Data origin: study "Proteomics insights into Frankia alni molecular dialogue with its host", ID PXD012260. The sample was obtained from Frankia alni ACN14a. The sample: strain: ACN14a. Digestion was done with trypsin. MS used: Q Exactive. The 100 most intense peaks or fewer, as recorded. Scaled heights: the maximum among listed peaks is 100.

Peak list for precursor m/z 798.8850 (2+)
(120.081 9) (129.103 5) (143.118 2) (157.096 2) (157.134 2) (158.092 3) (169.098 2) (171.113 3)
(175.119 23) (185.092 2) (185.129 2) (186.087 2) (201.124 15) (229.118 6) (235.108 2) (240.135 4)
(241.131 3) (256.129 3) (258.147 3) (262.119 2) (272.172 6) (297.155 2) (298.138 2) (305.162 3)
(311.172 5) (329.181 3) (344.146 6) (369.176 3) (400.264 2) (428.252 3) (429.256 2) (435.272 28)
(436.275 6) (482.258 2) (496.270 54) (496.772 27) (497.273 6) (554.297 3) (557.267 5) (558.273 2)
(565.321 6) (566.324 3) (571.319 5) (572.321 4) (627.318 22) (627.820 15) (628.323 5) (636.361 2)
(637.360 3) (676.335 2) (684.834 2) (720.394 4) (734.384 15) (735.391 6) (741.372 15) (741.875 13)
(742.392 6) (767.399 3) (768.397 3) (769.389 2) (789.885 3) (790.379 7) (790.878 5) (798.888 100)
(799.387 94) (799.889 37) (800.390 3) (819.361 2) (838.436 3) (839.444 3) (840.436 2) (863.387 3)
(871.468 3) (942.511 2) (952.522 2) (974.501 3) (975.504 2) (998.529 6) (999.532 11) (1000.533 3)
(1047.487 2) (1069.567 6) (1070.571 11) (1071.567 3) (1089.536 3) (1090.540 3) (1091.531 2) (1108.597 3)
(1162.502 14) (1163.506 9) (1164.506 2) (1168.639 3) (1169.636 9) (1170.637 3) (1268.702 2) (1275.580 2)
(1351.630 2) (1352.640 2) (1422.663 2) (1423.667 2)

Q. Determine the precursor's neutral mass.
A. That works out to 1595.755 Da: (m/z − 1.00728) × 2.

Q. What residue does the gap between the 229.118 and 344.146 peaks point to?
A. Delta = 115.028; match: aspartate (D) (residue mass 115.027).

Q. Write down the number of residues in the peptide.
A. 13 residues.

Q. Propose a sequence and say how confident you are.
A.
1) DIDFDTRPSDLFR [0.99]

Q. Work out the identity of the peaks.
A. p 2+ 798.888, p 2+ 13C 799.387, y8 2+ 496.270, p 2+ 13C2 799.889, y3 435.272, y8 2+ 13C 496.772, y1 175.119, y10 2+ 627.318, y10 2+ 13C 627.820, y12 2+ 741.372, a2 201.124, y6 734.384, b10 1162.502, y12 2+ 13C 741.875, imm F 120.081, b10 13C 1163.506, p-NH3 2+ 790.379, b3 344.146, y8 2+ 13C2 497.273, b2 229.118, y6 13C 735.391, y3 13C 436.275, y10 2+ 13C2 628.323, p-NH3 2+ 13C 790.878, p-H2O 2+ 789.885, y8-NH3 974.501, b7 863.387, y1-NH3 158.092, y9-NH3 1089.536, p 2+ 13C3 800.390, y2-NH3 305.162, y9-NH3 13C 1090.540, y11-NH3 1351.630, b12 1422.663, b9 1047.487, b10 13C2 1164.506, internal-PS-CO 157.096, internal-PS 185.092, y8-NH3 13C 975.504, b11 1275.580, b12 13C 1423.667, y11-NH3 13C 1352.640, y11 2+ 684.834

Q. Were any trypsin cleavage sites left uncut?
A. None present.